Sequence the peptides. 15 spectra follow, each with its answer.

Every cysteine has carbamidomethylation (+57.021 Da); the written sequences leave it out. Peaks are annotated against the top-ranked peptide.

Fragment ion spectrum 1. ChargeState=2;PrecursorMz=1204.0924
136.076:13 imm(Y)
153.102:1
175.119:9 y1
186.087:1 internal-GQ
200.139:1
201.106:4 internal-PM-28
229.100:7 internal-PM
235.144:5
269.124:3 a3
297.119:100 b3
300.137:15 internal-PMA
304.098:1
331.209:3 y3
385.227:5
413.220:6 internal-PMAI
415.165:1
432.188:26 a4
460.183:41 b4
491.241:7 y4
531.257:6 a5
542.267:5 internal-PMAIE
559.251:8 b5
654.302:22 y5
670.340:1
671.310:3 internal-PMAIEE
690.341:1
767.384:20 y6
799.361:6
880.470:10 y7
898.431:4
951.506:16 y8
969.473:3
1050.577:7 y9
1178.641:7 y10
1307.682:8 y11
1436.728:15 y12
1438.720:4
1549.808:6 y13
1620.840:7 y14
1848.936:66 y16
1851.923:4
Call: (-17.03)-QGQYVPMAIEEQVAIIYCGVR - 0.99
Calculated mass: 2406.1712 Da

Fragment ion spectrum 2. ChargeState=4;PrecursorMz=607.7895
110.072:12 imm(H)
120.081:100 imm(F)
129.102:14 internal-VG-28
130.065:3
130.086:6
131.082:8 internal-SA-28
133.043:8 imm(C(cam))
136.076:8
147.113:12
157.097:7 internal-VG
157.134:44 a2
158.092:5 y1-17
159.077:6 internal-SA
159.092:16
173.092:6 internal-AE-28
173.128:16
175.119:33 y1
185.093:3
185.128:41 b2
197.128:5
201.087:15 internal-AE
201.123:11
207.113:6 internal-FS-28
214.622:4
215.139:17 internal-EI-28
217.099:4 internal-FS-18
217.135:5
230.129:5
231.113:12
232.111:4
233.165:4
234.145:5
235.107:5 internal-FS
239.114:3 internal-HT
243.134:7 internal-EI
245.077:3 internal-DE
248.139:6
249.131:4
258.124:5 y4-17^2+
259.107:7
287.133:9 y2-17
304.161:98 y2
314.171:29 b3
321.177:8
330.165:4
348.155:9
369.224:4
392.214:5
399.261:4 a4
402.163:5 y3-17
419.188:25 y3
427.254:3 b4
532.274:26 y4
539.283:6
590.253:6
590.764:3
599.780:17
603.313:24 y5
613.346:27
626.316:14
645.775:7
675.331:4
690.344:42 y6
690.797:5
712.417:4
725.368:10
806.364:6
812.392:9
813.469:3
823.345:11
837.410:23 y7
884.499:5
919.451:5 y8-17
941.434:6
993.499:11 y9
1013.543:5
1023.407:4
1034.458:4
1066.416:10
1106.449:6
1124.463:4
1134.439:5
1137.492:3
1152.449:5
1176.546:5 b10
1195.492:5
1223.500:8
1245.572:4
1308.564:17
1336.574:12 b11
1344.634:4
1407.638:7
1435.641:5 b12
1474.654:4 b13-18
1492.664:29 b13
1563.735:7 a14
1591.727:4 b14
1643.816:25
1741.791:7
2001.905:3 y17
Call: LAEIMDQHTHCVGVFSALDER - 0.99
Calculated mass: 2427.1311 Da

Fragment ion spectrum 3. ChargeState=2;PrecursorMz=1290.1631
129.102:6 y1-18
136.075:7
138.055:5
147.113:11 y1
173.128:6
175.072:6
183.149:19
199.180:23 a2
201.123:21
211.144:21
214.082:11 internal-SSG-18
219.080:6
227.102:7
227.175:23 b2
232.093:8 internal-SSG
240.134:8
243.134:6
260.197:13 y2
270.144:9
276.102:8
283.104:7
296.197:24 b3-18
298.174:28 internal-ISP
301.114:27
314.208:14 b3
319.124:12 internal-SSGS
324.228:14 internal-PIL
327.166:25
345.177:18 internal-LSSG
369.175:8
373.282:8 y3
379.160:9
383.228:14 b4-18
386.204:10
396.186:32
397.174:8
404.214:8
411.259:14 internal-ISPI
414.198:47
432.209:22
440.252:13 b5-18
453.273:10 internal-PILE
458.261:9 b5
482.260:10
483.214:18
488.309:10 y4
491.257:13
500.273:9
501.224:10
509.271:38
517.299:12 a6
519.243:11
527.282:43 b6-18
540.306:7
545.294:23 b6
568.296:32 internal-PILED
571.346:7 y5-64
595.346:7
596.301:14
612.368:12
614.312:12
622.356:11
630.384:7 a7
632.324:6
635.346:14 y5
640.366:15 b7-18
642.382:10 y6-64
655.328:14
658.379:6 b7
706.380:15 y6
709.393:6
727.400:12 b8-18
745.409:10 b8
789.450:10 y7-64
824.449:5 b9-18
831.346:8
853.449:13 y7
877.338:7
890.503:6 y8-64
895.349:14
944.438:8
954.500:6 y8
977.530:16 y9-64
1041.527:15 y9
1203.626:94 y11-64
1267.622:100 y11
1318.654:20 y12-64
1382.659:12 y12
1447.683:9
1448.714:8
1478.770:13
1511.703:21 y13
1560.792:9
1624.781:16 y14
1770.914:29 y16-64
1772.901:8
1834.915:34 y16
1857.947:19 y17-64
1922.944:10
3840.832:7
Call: LLSSGSISPILEDPESTFAM(+15.99)DILK - 0.99
Calculated mass: 2578.3088 Da

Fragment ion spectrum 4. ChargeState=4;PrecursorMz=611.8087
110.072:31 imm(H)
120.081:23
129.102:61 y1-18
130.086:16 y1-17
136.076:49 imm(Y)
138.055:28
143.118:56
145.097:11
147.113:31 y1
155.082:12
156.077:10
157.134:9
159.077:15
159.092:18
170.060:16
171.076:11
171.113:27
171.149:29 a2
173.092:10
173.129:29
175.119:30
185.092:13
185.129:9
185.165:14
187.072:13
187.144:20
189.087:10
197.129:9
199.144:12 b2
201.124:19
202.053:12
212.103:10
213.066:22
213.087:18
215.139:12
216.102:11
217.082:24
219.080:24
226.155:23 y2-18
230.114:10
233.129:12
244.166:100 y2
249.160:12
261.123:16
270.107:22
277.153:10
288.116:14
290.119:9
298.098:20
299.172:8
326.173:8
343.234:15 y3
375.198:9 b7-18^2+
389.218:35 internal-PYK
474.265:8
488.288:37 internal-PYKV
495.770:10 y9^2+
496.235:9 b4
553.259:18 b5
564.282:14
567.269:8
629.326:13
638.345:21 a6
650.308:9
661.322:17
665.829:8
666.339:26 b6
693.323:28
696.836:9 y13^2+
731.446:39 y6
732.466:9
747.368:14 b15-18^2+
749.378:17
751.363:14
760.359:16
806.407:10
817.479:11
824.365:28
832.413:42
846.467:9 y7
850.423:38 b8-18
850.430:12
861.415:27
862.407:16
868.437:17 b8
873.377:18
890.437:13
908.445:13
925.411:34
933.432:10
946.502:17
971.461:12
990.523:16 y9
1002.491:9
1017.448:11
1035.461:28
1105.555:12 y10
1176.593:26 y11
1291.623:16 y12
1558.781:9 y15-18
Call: VVCHGLTTIATDADGSDPYKVPK - 0.99
Calculated mass: 2443.2053 Da

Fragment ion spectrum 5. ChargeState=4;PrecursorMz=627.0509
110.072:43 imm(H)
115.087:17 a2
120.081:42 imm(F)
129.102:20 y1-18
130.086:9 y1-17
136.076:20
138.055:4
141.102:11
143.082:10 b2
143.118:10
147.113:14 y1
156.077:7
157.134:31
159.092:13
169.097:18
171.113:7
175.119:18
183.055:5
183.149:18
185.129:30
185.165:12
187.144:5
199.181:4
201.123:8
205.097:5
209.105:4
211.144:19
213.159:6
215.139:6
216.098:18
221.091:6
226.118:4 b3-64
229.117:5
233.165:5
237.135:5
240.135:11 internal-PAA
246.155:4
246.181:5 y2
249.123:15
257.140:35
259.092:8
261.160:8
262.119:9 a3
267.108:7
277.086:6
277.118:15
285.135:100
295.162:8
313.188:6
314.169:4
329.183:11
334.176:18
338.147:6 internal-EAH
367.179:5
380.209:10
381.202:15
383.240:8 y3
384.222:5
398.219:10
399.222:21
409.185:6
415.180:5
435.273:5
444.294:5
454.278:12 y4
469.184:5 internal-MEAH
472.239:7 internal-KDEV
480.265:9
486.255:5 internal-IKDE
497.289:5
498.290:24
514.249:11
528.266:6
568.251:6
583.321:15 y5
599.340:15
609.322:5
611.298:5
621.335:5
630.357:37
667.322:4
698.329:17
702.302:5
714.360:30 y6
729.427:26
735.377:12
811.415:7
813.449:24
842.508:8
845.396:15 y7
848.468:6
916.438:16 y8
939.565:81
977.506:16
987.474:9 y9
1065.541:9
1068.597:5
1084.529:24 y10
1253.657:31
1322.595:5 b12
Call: AAM(+15.99)EEFAAIKDEVPAAMMEAHVK - 0.99
Calculated mass: 2504.1750 Da

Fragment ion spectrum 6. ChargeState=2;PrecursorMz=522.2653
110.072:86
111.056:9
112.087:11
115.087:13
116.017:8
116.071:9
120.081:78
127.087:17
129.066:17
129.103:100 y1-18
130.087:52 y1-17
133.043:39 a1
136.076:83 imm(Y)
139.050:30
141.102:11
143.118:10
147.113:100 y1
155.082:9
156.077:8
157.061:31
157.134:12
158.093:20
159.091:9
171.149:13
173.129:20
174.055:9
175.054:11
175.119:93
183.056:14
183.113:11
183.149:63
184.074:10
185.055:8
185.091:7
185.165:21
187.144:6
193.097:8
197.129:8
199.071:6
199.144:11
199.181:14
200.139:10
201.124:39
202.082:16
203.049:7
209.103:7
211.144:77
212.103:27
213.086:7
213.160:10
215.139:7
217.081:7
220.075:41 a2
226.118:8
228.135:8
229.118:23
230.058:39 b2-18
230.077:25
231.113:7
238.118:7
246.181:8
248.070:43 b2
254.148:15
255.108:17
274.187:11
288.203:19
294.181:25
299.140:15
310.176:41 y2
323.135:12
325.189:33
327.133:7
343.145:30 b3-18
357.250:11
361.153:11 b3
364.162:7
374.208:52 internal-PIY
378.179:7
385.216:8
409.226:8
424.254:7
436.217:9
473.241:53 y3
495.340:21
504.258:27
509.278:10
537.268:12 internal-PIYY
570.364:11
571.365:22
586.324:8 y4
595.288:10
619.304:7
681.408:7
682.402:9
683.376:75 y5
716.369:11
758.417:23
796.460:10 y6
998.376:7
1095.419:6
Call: CSIPIYYK - 0.99
Calculated mass: 1042.5158 Da

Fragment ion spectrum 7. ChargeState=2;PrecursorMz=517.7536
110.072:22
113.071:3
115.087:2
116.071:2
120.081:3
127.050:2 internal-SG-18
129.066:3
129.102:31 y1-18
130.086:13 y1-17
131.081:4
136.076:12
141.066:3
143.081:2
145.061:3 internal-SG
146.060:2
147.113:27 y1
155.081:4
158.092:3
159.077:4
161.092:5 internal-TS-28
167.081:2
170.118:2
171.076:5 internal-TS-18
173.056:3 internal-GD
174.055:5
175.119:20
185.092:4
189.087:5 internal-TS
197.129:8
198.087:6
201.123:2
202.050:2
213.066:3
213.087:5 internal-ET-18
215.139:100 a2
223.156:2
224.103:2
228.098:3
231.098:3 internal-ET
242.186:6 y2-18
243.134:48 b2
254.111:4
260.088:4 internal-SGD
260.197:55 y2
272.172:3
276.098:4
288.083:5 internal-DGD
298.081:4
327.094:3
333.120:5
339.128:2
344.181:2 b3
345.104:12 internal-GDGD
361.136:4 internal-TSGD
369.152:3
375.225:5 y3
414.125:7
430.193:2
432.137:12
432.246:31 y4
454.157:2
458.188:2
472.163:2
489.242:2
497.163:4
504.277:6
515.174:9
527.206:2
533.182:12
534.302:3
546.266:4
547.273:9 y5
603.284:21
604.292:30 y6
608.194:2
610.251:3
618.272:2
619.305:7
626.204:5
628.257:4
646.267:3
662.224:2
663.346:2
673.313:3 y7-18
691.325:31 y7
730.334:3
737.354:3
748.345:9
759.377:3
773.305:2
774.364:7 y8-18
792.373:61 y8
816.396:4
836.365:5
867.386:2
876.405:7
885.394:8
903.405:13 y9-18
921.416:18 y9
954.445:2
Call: IETSGDGDLK - 0.99
Calculated mass: 1033.4928 Da

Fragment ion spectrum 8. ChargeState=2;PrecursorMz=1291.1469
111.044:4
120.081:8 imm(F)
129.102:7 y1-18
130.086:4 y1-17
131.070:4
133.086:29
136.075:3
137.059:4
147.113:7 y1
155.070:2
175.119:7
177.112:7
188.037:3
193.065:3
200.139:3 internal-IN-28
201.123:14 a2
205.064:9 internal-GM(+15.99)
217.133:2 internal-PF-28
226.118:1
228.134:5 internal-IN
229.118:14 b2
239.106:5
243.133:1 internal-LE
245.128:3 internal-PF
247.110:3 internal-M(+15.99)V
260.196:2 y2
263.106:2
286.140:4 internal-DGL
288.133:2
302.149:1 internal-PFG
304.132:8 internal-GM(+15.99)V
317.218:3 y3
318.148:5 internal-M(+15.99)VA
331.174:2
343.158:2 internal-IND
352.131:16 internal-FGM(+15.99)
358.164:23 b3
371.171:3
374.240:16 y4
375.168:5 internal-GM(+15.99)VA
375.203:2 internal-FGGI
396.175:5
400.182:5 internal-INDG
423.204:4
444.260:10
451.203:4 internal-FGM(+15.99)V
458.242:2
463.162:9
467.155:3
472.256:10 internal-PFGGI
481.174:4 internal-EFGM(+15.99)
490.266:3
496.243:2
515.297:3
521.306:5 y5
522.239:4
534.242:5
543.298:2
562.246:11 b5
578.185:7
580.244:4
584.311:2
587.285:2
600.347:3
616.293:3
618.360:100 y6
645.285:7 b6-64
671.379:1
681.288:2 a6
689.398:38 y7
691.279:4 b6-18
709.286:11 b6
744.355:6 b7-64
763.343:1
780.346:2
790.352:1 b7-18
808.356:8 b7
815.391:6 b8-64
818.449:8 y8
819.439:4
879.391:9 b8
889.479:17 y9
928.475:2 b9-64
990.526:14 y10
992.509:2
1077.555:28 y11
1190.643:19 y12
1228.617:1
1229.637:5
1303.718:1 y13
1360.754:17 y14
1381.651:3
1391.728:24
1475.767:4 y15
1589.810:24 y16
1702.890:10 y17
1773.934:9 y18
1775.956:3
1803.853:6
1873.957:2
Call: DLEFGM(+15.99)VAINDGLLSTAEAPFGGIK - 0.99
Calculated mass: 2580.2782 Da

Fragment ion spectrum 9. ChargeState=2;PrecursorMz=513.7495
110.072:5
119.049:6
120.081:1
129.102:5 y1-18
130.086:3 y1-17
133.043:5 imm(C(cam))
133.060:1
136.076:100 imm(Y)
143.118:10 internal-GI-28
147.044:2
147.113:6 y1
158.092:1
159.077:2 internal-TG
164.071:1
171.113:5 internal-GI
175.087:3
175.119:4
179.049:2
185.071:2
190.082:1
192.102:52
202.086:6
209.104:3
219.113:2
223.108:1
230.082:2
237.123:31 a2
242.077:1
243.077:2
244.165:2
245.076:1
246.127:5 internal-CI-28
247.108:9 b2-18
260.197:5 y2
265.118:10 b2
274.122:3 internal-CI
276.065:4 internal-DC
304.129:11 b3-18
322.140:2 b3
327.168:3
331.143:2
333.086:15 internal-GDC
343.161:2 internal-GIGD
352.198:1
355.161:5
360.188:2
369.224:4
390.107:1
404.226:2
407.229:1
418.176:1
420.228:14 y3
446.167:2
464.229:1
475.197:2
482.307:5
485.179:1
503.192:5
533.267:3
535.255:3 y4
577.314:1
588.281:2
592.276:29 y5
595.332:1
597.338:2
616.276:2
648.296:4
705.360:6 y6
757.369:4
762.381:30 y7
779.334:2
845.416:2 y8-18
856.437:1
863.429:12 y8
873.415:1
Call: YTGIGDCIK - 0.99
Calculated mass: 1025.4852 Da

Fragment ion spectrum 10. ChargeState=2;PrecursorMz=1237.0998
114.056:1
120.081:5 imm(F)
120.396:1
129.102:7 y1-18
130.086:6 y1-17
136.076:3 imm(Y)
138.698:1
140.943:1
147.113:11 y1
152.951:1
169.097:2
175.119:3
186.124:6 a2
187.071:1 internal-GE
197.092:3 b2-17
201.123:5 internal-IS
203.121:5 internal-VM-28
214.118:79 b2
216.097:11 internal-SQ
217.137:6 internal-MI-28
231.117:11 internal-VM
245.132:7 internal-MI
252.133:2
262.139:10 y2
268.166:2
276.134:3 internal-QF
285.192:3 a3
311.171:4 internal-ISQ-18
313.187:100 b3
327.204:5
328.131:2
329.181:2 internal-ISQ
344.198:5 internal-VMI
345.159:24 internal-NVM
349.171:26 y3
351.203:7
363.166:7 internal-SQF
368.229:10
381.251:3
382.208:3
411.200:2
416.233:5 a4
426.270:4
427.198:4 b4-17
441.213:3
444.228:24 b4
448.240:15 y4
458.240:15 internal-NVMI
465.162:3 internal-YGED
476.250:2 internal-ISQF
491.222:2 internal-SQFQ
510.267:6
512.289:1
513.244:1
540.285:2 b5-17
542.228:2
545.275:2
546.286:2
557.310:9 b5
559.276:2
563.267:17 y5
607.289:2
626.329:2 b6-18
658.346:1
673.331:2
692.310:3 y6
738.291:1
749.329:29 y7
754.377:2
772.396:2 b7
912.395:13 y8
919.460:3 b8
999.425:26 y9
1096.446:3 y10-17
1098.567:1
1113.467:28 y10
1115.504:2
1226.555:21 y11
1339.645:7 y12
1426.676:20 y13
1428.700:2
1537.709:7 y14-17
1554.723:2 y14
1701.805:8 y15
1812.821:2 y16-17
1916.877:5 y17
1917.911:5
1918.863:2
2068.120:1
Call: VNVMISQFQSLLNSYGEDVSDK - 0.99
Calculated mass: 2472.1843 Da

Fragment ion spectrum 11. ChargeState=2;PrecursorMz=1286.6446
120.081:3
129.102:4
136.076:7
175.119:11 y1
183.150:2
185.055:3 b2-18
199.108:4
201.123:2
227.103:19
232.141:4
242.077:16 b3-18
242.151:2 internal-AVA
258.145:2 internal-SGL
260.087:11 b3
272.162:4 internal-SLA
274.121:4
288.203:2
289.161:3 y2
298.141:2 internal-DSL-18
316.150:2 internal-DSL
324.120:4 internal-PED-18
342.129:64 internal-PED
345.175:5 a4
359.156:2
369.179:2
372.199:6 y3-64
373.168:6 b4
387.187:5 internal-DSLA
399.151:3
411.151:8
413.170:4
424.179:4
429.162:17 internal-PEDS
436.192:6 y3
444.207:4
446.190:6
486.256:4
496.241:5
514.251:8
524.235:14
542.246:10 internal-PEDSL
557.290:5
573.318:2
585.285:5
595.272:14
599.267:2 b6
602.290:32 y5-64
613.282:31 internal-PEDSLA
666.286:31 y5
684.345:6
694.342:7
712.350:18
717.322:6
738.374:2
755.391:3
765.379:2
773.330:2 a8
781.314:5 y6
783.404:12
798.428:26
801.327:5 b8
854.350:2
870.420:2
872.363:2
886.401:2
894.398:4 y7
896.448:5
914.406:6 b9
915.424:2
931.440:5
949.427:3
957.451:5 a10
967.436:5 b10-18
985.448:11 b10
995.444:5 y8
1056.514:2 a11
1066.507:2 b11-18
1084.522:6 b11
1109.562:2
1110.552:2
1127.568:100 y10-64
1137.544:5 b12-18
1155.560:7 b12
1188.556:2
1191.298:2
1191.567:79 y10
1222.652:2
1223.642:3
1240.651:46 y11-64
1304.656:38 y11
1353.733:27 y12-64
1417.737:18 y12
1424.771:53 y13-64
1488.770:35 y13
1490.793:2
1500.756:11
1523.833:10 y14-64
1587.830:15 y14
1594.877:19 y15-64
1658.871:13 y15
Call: DSGLPEDSLAVAILPVTLDTEM(+15.99)NR - 0.99
Calculated mass: 2571.2738 Da

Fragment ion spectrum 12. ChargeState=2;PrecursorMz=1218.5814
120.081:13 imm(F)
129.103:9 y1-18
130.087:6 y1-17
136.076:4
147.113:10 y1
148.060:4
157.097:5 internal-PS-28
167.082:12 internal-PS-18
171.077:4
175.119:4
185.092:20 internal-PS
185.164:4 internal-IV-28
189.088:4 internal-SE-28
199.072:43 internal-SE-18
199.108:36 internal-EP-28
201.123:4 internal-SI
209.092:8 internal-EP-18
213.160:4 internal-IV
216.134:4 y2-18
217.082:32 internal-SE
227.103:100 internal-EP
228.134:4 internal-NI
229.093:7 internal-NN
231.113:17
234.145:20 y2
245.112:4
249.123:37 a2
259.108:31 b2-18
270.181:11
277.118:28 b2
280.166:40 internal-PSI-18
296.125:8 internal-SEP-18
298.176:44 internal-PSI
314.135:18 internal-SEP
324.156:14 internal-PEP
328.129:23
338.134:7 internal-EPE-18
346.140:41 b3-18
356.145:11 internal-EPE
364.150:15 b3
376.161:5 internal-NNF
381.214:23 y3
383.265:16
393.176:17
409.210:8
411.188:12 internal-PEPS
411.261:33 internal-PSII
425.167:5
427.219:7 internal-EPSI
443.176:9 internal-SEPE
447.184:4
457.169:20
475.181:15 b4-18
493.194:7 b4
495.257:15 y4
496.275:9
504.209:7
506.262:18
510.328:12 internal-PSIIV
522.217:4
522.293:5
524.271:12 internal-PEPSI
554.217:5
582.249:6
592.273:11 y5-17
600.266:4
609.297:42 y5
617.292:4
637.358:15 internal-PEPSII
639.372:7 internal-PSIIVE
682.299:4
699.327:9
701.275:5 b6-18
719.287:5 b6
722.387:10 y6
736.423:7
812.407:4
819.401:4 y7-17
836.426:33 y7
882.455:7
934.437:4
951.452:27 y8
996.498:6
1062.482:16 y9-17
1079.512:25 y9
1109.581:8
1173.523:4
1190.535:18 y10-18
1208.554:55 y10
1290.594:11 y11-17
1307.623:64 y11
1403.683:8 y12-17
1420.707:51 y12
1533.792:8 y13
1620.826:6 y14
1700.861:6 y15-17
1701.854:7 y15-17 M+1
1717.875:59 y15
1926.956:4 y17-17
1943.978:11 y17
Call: EFSEPEPSIIVEQDNINNFSK - 0.99
Calculated mass: 2435.1492 Da

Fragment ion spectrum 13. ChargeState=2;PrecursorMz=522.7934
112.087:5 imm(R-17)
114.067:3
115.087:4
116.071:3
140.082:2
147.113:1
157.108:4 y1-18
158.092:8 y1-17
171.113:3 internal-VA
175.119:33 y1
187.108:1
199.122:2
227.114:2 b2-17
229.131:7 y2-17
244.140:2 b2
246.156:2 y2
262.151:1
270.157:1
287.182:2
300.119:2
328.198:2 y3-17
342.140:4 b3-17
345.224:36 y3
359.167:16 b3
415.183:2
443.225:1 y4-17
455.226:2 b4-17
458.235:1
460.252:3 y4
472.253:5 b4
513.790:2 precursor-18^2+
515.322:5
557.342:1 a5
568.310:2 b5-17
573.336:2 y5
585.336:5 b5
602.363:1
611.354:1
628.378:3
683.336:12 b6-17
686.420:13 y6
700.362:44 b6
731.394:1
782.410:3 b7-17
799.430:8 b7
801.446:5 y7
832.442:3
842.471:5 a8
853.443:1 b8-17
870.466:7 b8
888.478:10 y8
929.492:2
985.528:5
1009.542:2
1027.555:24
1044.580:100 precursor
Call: RSDLLDVAR - 0.99
Calculated mass: 1043.5724 Da

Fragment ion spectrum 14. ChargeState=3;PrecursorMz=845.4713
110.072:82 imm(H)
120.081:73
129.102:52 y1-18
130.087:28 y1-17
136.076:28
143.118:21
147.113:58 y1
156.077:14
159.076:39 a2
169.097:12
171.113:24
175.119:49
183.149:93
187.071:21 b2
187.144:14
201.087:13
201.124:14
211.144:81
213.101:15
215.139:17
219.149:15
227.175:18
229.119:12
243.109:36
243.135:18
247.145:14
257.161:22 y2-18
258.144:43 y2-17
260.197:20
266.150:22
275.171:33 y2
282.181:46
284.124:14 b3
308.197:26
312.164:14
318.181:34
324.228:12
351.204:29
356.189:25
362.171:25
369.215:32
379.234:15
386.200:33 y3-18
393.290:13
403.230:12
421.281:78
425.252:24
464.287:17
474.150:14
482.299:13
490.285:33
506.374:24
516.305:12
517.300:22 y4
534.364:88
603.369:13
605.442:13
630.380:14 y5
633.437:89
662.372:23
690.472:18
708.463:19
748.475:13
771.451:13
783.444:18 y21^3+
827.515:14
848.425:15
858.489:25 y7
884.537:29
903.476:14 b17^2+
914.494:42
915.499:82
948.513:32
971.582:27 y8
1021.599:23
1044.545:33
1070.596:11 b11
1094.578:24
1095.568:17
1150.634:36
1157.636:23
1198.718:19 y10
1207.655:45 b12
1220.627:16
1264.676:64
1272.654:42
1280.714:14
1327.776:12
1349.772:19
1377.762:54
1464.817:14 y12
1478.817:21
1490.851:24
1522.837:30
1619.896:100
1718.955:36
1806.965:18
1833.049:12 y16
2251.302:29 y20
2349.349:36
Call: DAPPALHALALHENLIEVLLEQK - 0.99
Calculated mass: 2533.3904 Da

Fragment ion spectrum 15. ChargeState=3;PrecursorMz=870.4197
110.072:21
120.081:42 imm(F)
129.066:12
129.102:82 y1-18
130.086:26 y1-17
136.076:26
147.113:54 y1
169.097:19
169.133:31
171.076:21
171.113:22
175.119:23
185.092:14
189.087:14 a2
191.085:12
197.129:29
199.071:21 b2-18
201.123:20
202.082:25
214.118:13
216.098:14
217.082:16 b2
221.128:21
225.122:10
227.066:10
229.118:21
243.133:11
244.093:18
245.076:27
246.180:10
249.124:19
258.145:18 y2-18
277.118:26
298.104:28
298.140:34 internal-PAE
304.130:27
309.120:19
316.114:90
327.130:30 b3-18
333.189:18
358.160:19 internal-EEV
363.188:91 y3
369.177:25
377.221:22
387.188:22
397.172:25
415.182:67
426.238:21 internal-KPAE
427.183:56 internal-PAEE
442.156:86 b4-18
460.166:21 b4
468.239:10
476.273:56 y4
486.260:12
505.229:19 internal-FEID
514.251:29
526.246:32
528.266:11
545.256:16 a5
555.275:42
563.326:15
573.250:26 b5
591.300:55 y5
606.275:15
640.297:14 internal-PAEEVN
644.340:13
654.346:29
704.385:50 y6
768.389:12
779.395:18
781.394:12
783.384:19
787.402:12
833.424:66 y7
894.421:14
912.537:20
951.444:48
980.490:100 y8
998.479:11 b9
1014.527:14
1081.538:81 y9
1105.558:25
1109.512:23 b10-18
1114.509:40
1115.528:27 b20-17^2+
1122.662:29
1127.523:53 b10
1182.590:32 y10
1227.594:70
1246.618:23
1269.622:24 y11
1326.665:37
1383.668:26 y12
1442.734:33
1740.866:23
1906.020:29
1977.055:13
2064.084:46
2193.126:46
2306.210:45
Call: ESQDLKPAEEVNSTTFEIDISEK - 0.99
Calculated mass: 2608.2392 Da

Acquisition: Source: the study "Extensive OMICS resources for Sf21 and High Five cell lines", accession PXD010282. The study's record names Spodoptera frugiperda and Trichoplusia ni. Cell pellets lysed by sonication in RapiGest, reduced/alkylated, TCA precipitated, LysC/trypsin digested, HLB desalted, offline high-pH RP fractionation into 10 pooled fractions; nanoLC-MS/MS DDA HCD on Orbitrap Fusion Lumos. The protease used was trypsin. The peak lists were processed by MaxQuant, which moves fragments of known charge to their 1+ m/z.